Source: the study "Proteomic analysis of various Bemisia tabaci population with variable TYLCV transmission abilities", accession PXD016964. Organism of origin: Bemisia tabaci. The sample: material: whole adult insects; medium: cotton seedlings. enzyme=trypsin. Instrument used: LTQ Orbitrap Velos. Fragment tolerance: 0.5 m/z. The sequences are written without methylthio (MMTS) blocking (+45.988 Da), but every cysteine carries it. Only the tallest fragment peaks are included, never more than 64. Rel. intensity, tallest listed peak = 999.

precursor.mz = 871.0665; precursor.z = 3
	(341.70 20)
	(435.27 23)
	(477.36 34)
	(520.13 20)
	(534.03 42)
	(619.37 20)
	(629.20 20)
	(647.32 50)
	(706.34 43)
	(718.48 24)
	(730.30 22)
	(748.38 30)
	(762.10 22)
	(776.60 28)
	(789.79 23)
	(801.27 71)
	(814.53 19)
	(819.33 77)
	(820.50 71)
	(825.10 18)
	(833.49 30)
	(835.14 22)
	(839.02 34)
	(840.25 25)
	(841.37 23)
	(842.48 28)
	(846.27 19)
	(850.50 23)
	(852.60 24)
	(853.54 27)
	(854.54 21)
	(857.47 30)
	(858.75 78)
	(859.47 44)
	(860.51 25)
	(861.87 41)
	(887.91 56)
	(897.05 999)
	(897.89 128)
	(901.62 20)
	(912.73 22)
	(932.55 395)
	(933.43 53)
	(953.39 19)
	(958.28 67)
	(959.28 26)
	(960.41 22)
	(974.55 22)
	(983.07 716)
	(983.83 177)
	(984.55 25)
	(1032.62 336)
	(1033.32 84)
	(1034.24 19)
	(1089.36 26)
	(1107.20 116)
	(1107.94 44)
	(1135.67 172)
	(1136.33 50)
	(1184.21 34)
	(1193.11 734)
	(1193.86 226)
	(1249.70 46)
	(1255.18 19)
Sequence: IIDGCVTAGPSDSLFMGHSTVWSGK (confidence 99%)
Modifications: only the fixed ones
Molecular formula: C113H175N29O36S3
Error: -5.4 ppm
Matched intensity: 65%
Backbone bonds with an ion: 11 of 24
Protein's organism: Bemisia tabaci
Neutral mass: 2610.178 Da
Order taken from the database: G9-S11, D12-F15, M16-V21, W22-K25
Fragment assignments:
	(341.70 20) = unknown
	(435.27 23) = unknown
	(477.36 34) = y4
	(520.13 20) = unknown
	(534.03 42) = unknown
	(619.37 20) = unknown
	(629.20 20) = unknown
	(647.32 50) = b6
	(706.34 43) = unknown
	(718.48 24) = unknown
	(730.30 22) = b7-18
	(748.38 30) = b7
	(762.10 22) = unknown
	(776.60 28) = y14^2
	(789.79 23) = unknown
	(801.27 71) = unknown
	(814.53 19) = unknown
	(819.33 77) = b8
	(820.50 71) = unknown
	(825.10 18) = unknown
	(833.49 30) = unknown
	(835.14 22) = unknown
	(839.02 34) = unknown
	(840.25 25) = unknown
	(841.37 23) = unknown
	(842.48 28) = unknown
	(846.27 19) = unknown
	(850.50 23) = unknown
	(852.60 24) = unknown
	(853.54 27) = unknown
	(854.54 21) = unknown
	(857.47 30) = unknown
	(858.75 78) = unknown
	(859.47 44) = unknown
	(860.51 25) = unknown
	(861.87 41) = unknown
	(887.91 56) = unknown
	(897.05 999) = y17^2
	(897.89 128) = unknown
	(901.62 20) = unknown
	(912.73 22) = unknown
	(932.55 395) = y18^2
	(933.43 53) = unknown
	(953.39 19) = unknown
	(958.28 67) = unknown
	(959.28 26) = unknown
	(960.41 22) = unknown
	(974.55 22) = unknown
	(983.07 716) = y19^2
	(983.83 177) = unknown
	(984.55 25) = unknown
	(1032.62 336) = y20^2
	(1033.32 84) = unknown
	(1034.24 19) = unknown
	(1089.36 26) = y10
	(1107.20 116) = y21^2
	(1107.94 44) = unknown
	(1135.67 172) = y22^2
	(1136.33 50) = unknown
	(1184.21 34) = unknown
	(1193.11 734) = y23^2
	(1193.86 226) = unknown
	(1249.70 46) = y24^2
	(1255.18 19) = unknown